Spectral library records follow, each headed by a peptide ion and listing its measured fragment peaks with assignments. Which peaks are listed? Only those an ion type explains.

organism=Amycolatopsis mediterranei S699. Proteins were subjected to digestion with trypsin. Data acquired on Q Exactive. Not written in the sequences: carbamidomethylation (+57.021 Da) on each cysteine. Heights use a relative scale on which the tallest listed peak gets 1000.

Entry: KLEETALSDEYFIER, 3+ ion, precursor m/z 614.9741
BEGIN PEAKS
Mz:564.312 i:1000 label:y4
Mz:136.075 i:851 label:imm Y
Mz:727.377 i:739 label:y5
Mz:672.354 i:562 label:b6
Mz:417.244 i:548 label:y3
Mz:175.118 i:427 label:y1
Mz:856.416 i:316 label:y6
Mz:304.160 i:288 label:y2
Mz:785.439 i:259 label:b7
Mz:1058.471 i:217 label:y8
Mz:971.446 i:191 label:y7
Mz:203.066 i:117 label:internal-SD
Mz:245.076 i:114 label:internal-DE
Mz:654.338 i:107 label:b6-H2O
Mz:1116.531 i:105 label:b10
Mz:201.123 i:78 label:internal-LS
END PEAKS
Certainty: almost certain, 99%

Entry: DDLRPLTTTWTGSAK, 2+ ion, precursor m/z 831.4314
BEGIN PEAKS
Mz:716.400 i:1000 label:y13(2+)
Mz:147.112 i:972 label:y1
Mz:822.924 i:872 label:precursor-NH3(2+)
Mz:362.202 i:729 label:y4
Mz:218.149 i:726 label:y2
Mz:129.102 i:720 label:y1-H2O
Mz:500.244 i:639 label:b4
Mz:159.091 i:592 label:imm W
Mz:707.897 i:564 label:y13-NH3(2+)
Mz:130.086 i:558 label:y1-NH3
Mz:463.253 i:527 label:y5
Mz:305.182 i:493 label:y3
Mz:1162.601 i:312 label:y11
Mz:1013.532 i:179 label:b9
Mz:1199.603 i:153 label:b10
END PEAKS
Certainty: almost certain, 99%

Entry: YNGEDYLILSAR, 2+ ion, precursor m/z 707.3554
BEGIN PEAKS
Mz:136.075 i:1000 label:imm Y
Mz:1136.598 i:520 label:y10
Mz:950.529 i:438 label:y8
Mz:672.442 i:414 label:y6
Mz:446.271 i:391 label:y4
Mz:559.354 i:374 label:y5
Mz:835.503 i:308 label:y7
Mz:278.114 i:305 label:b2
Mz:333.187 i:268 label:y3
Mz:175.119 i:179 label:y1
Mz:261.087 i:133 label:b2-NH3
Mz:250.120 i:64 label:a2
Mz:1250.624 i:58 label:y11
Mz:562.181 i:57 label:b5-NH3
Mz:1079.569 i:52 label:y9
Mz:335.135 i:42 label:b3
Mz:172.072 i:38 label:internal-NG
END PEAKS
Certainty: almost certain, 99%

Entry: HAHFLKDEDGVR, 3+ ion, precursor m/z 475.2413
BEGIN PEAKS
Mz:734.404 i:1000 label:b6
Mz:690.303 i:254 label:y6
Mz:110.072 i:248 label:imm H
Mz:175.118 i:189 label:y1
Mz:331.208 i:159 label:y3
Mz:209.103 i:145 label:b2
Mz:493.232 i:107 label:b4
Mz:120.081 i:99 label:imm F
Mz:818.400 i:87 label:y7
Mz:328.150 i:81 label:b3-H2O
Mz:446.235 i:70 label:y4
Mz:181.108 i:60 label:a2
Mz:608.310 i:60 label:y10(2+)
Mz:409.701 i:53 label:y7(2+)
Mz:346.157 i:49 label:b3
END PEAKS
Certainty: almost certain, 99%